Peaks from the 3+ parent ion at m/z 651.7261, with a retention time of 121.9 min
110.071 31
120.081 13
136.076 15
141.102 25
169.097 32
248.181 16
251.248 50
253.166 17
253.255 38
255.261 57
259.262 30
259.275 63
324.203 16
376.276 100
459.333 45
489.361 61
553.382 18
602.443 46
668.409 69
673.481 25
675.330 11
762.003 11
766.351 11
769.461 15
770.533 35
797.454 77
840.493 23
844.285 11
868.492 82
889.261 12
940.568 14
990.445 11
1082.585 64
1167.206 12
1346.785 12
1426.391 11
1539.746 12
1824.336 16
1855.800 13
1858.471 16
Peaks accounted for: 376.276 y_1 +K(tmt) | 489.361 y_2 +I | 602.443 y_3 +L | 673.481 y_4 +A | 770.533 y_5 +P | 553.382 b_5 | 668.409 b_6 +D | 797.454 b_7 +E | 868.492 b_8 +A | 1082.585 b_10 +VD | 253.166 b_2-NH3 | 324.203 b_3-NH3 | 769.461 a_7 | 840.493 a_8 | 141.102 internal PA-CO | 169.097 internal PA
Sequence: LRALVDEAVDTPALIK(tmt) (confidence 99%)
Modifications: a TMT 6/10/11-plex tag on K16
Calculated mass: 1952.1509 Da
Precursor mass error: +2.8 ppm
Intensity explained: 57%
Backbone bonds with an ion: 10 of 15
Observed mass: 1952.156 Da

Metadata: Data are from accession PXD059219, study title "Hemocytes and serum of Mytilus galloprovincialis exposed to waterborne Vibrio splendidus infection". The origin of the sample is Mytilus galloprovincialis. Experimental condition: run type: fraction series; material: hemocytes; tmt mix: 5 control and 5 Vibrio splendidus infected pools; fraction: high pH fraction 8. Peptides were generated by digestion with trypsin. Acquired on LTQ Orbitrap Elite.